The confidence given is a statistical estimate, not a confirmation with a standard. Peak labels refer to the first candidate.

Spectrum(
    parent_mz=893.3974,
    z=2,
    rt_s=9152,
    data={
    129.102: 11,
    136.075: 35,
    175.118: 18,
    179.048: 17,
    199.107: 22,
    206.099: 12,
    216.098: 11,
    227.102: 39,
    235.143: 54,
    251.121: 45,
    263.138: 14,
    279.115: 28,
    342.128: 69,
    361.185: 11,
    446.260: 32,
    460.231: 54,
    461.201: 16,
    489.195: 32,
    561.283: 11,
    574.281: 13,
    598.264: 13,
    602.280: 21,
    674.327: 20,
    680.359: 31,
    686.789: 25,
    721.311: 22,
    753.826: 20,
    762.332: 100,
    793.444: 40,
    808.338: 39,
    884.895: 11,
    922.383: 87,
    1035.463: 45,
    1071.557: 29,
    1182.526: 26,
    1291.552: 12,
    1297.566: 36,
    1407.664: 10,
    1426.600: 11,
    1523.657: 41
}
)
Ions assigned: y1+ = 175.118 | y4+ = 460.231 | y5+ = 561.283 | y6+ = 721.311 | y7+ = 808.338 | y8+ = 922.383 | y9+ = 1035.463 | y10+ = 1182.526 | y11+ = 1297.566 | y12+ = 1426.600 | y13+ = 1523.657 | y13++ = 762.332 | b2+ = 263.138 | y13-NH3++ = 753.826 | a2+ = 235.143 | precursor-NH3++ = 884.895 | internal-TP = 199.107 | internal-PE = 227.102 | internal-PED = 342.128 | internal-PEDF = 489.195 | internal-PEDFL = 602.280 | imm(Y) = 136.075
First choice: YVPEDFLNSC[Carbamidomethyl]TPGMR 0.99
Elemental formula: C77H116N20O25S2 | Theoretical neutral mass: 1784.7862 Da | Precursor mass error: -3.3 ppm | Intensity explained: 68% | Backbone bonds with an ion: 11 of 14 | Source protein: DNA mismatch repair protein Msh6 (MSH6, P52701) | Protein positions: 397-411 | Protein's organism: Homo sapiens | Stretches of unproven order: Y1-V2, P12-M14

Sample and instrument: Organism(s): Homo sapiens. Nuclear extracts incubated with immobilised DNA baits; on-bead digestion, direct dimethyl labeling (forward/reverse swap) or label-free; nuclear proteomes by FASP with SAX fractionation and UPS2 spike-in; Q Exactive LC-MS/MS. Fragmentation | HCD.